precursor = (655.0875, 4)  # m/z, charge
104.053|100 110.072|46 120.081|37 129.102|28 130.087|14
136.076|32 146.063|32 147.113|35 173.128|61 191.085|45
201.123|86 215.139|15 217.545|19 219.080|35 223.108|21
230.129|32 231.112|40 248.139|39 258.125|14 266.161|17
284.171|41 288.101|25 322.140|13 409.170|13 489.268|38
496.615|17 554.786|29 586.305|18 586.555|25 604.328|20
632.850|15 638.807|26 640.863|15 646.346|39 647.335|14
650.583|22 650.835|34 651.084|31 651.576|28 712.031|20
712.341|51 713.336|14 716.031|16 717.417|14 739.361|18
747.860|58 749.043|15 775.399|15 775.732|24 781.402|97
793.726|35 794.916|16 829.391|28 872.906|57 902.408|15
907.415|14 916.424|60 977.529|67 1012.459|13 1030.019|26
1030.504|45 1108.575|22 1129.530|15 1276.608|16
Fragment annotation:
781.40 → y20(3+)
110.07 → Imm-H
284.17 → y2
248.14 → a2
120.08 → Imm-F
147.11 → y1
650.84 → p-NH3(4+)
136.08 → Imm-Y
651.08 → p-NH3(4+) isotope
129.10 → y1-H2O
638.81 → y10(2+)
586.56 → y20(4+) isotope
650.58 → p-H2O(4+)
586.31 → y20(4+)
266.16 → y2-H2O
1276.61 → y10
716.03 → y18(3+)
794.92 → y13(2+)
749.04 → y19(3+)
130.09 → y1-NH3
258.13 → b2-H2O
Suggested sequence: QFPVTRGQDVGRYQVSWSLEHK (90%)
Modifications: none
Theoretical neutral mass: 2616.3197 Da
Precursor mass error: +0.4 ppm
Explained intensity: 31%
Bond coverage: 7 of 21
Species: Mus musculus
Likely also present: TVMPYISTTPAK (2+), giving b2 201.12, y6 604.33, y7 717.42, y9 977.53, y10 1108.58

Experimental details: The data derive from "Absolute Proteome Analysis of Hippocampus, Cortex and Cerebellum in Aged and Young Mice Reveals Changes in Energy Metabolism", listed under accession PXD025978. The sample analysed here came from Mus musculus. Recorded for this sample: strain: C57BL/10J; extract: SDS lysate, MED FASP LysC and trypsin digest. Protein cleavage by trypsin. Mass spectrometer Q Exactive HF, fragmentation HCD.